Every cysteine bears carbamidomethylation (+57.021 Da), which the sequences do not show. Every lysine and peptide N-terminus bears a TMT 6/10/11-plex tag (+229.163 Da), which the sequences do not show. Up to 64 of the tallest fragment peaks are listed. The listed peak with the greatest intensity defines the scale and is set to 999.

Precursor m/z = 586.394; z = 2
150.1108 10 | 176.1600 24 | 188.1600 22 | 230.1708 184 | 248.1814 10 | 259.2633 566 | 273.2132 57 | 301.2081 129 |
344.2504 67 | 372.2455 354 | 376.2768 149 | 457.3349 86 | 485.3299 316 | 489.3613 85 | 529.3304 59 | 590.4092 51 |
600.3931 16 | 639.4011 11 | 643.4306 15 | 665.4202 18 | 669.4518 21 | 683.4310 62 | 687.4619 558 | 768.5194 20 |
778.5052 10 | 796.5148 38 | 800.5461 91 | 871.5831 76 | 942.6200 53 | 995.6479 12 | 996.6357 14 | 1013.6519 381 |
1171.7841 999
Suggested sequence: AALPTIK (confidence 0.99)
Formula: C49[13C]8H100N10[15N]2O13
Matched intensity: 74%
Backbone bonds with an ion: 6 of 6
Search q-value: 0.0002
Protein match: Phosphoglycerate kinase (pgk, P40924)
Position in protein: 39-45
Protein's organism: Bacillus subtilis
Order not shown by the fragments: none
Explained peaks:
230.17  tag ion
273.21  a1
301.21  b1
344.25  a2
372.25  b2
376.28  y1
457.33  a3
485.33  b3
489.36  y2
590.41  y3
665.42  b5-H2O
669.45  y4-H2O
683.43  b5
687.46  y4
768.52  a6
778.51  b6-H2O
796.51  b6
800.55  y5
871.58  y6
1171.78  p

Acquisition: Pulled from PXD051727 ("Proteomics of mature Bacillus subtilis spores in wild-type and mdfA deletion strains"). The sample comes from Bacillus subtilis PY79. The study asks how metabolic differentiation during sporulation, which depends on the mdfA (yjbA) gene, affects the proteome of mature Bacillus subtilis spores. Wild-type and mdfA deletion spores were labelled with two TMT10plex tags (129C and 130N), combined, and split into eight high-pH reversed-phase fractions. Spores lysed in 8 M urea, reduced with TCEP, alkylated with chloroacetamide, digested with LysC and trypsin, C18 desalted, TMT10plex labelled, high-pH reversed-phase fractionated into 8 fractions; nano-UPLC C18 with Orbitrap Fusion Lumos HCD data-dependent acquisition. Digestion: trypsin.